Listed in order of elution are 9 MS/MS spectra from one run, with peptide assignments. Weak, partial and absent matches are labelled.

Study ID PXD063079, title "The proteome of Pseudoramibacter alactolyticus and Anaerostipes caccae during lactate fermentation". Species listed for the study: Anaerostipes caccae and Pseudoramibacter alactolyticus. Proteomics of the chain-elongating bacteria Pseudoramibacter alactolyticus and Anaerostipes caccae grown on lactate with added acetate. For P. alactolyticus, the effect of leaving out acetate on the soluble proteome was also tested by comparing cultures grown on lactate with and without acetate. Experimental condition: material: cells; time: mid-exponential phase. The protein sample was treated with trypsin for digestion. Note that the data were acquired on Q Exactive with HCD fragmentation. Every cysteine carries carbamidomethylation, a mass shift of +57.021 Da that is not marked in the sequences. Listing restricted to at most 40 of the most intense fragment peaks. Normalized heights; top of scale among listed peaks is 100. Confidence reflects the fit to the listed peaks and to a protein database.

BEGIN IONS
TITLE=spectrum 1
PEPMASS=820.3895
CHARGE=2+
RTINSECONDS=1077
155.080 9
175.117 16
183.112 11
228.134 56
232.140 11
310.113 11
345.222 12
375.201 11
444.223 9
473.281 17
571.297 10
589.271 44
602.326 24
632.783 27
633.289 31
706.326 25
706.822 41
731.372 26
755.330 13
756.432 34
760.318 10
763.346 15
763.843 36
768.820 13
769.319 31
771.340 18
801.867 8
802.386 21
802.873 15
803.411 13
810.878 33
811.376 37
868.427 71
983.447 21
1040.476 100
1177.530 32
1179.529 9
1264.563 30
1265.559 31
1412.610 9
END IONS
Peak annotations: y1 175.117; b2 228.134; y2 232.140; int. HGD 310.113; y3 345.222; b3 375.201; b4-H2O 444.223; y4 473.281; y10^2 589.271; y5 602.326; y11^2 632.783; y11^2 iso1 633.289; y12^2 706.326; y12^2 iso1 706.822; y6 731.372; y13^2 763.346; y13^2 iso1 763.843; b7 771.340; p-H2O^2 810.878; p-NH3^2 811.376; y7 868.427; y8 983.447; y9 1040.476; y10 1177.530; y11 1264.563; y11 iso1 1265.559
First choice: LNFSHGDHEEQLGR via the M+1 peak
Estimated confidence: almost certain
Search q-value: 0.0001
Neutral mass: 1638.764 Da (M+1 peak)

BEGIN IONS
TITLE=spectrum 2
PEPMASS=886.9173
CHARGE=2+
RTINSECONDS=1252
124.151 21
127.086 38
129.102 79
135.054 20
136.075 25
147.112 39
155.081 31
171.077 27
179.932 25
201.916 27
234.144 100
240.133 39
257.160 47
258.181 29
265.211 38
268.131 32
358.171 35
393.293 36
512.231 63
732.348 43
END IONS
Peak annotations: y1-H2O 129.102; Y immonium 136.075; y1 147.112; y2 234.144; b2-NH3 240.133; b2 257.160; y4 512.231
First choice: KQKYDFSEAYYDSK via the M+1 peak
Estimated confidence: more likely than not
Neutral mass: 1771.820 Da (M+1 peak)

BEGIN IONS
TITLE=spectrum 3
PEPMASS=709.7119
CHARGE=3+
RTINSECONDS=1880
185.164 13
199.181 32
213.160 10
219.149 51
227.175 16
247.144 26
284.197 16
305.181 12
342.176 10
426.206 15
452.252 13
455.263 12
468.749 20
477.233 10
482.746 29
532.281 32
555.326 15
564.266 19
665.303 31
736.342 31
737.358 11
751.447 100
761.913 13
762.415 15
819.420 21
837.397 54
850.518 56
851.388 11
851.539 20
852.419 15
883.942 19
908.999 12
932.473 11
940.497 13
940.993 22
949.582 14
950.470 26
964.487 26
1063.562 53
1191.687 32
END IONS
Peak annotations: y3 305.181; b7^2 426.206; y5 477.233; b8^2 482.746; b9^2 532.281; y6 564.266; y7 665.303; y8 736.342; y9 837.397; b7 851.388; y10-H2O 932.473; y10 950.470; b8 964.487; b9 1063.562
First choice: KNHVENEIVILTATSGDTGK via the M+1 peak
Estimated confidence: almost certain
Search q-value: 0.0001
Neutral mass: 2126.114 Da (M+1 peak)

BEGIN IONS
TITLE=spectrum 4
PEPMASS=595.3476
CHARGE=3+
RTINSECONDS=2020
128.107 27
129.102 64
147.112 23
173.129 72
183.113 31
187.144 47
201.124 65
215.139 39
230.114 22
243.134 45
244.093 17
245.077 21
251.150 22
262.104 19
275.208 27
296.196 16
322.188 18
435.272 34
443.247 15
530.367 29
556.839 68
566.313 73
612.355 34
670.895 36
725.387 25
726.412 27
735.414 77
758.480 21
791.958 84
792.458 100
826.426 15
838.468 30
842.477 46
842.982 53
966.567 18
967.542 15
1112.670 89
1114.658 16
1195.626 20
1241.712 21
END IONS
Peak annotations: y1-H2O 129.102; y1 147.112; a2 173.129; b2-H2O 183.113; int. TI-CO 187.144; b2 201.124; int. TI 215.139; int. IE 243.134; y2 275.208; b3-H2O 296.196; y8-NH3^2 435.272; b4 443.247; y5 530.367; y10^2 556.839; y11-H2O^2 612.355; y12^2 670.895; y13-H2O^2 726.412; y13^2 735.414; y7 758.480; y14^2 791.958; y14^2 iso1 792.458; y15^2 842.477; y15^2 iso1 842.982; y10 1112.670; y11 1241.712
First choice: VTIEVEPEKLDAAIKK via the M+1 peak
Estimated confidence: almost certain
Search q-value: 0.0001
Neutral mass: 1783.021 Da (M+1 peak)

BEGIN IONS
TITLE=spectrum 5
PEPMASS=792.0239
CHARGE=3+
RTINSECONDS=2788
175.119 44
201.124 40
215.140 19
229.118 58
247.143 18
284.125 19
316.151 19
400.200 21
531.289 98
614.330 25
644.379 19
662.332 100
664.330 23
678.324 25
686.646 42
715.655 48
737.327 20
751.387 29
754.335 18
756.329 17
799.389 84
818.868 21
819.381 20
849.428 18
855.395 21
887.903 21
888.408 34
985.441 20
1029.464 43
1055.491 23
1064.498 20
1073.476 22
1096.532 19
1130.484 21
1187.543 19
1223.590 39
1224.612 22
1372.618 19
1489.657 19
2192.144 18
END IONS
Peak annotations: y1 175.119; a2 201.124; b2 229.118; int. PAD 284.125; b3 316.151; y7^2 400.200; y5 531.289; y6 662.332; y7 799.389; y13^2 818.868; y9-NH3 1055.491; y12 1489.657
First choice: IDSPADHFTW[Oxidation]NSWHMGGLER via the M+2 peak
Estimated confidence: about even
Also possible: IDSPADHFTWNSW[Oxidation]HMGGLER via the M+2 peak (about even); IDSPADH[Oxidation]FTWNSWHMGGLER via the M+2 peak (less likely); IDSP[Oxidation]ADHFTWNSWHMGGLER via the M+2 peak (less likely)
Neutral mass: 2373.050 Da (M+2 peak)

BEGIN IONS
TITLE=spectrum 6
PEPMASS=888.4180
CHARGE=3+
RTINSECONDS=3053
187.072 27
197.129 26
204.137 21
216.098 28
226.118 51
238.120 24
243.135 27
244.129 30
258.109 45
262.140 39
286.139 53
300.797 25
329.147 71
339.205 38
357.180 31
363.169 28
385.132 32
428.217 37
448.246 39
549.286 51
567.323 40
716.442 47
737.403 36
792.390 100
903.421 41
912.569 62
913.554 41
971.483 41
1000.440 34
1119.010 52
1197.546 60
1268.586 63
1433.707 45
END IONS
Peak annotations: y2-H2O 244.129; int. DAA 258.109; y2 262.140; b3 286.139; int. PQL 339.205; b4 357.180; b5 428.217; y4 448.246; y5 549.286; y7 792.390; y8-NH3 903.421; y10 1197.546; y11 1268.586
First choice: AVDAAPQLCGFTYAYNQGWTSVDK via the M+1 peak
Estimated confidence: highly likely
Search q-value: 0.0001
Neutral mass: 2662.232 Da (M+1 peak)

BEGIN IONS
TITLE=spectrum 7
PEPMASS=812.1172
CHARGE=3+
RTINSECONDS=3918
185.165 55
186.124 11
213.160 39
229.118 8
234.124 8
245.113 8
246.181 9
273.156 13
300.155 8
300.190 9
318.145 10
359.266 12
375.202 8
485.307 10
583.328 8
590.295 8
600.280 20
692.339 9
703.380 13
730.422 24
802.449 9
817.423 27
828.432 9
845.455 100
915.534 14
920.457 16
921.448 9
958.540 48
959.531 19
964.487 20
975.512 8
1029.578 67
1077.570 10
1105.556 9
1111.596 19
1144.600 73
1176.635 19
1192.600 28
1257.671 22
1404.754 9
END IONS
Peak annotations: a2 185.165; int. GK 186.124; b2 213.160; int. LD 229.118; y2 246.181; int. SGK 273.156; int. LDA 300.155; b3 300.190; int. PGY 318.145; y3 359.266; int. INF 375.202; b5 485.307; int. PGYINF 692.339; y6 730.422; b8 802.449; y7-NH3 828.432; y7 845.455; b9 915.534; y8 958.540; b10 1029.578; y10 1144.600; b11 1176.635; y11 1257.671; b13 1404.754
First choice: VLSGKPGYINFLDALN[Deamidated]GWQLVK via the M+1 peak
Estimated confidence: highly likely
Neutral mass: 2433.330 Da (M+1 peak)

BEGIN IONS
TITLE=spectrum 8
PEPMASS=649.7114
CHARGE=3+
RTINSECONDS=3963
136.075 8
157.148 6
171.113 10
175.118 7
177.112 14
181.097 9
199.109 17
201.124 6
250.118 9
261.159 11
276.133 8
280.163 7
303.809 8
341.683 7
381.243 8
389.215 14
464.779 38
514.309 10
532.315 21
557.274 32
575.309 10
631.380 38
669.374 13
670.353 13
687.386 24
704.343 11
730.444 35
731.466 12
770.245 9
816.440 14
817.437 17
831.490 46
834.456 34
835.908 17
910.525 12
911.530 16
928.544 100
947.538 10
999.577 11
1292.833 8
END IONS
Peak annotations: int. GL 171.113; int. PT-H2O 181.097; int. PT 199.109; y4-NH3^2 201.124; int. FL 261.159; b2 276.133; b3 389.215; y9^2 464.779; y5 532.315; b5-NH3 557.274; y6 631.380; b6-H2O 669.374; b6-NH3 670.353; b6 687.386; y7 730.444; b7-H2O 816.440; b7-NH3 817.437; y8 831.490; b7 834.456; y9-H2O 910.525; y9-NH3 911.530; y9 928.544; b8 947.538; y10 999.577
First choice: QFLQGLFLAPTVVNSALK via the M+1 peak
Estimated confidence: almost certain
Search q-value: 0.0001
Neutral mass: 1946.112 Da (M+1 peak)

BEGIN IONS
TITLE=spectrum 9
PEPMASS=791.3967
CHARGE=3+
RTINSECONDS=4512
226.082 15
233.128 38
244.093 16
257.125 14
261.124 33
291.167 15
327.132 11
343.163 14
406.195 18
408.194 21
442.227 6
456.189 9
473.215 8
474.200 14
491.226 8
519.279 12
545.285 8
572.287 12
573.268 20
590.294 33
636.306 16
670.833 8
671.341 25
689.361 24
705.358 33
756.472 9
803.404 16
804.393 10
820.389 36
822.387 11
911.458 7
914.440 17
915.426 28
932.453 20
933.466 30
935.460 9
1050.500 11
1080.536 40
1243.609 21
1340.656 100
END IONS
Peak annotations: int. NE-H2O 226.082; int. PY-CO 233.128; int. NE 244.093; b2 257.125; int. PY 261.124; y3 291.167; b3-NH3 327.132; int. VNE 343.163; y4 406.195; int. PYF 408.194; int. VVNE 442.227; b4-H2O 473.215; b4-NH3 474.200; b4 491.226; y5 519.279; b5-H2O 572.287; b5-NH3 573.268; b5 590.294; int. PYFID 636.306; y11^2 670.833; y11^2 iso1 671.341; b6 689.361; y6 705.358; b7 803.404; y7 820.389; int. PYFIDW 822.387; b8-H2O 914.440; b8-NH3 915.426; b8 932.453; y8 933.466; y9 1080.536; y10 1243.609; y11 1340.656
First choice: QQSFVVNEVPYFIDWIDGSK via the M+1 peak
Estimated confidence: almost certain
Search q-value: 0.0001
Neutral mass: 2371.168 Da (M+1 peak)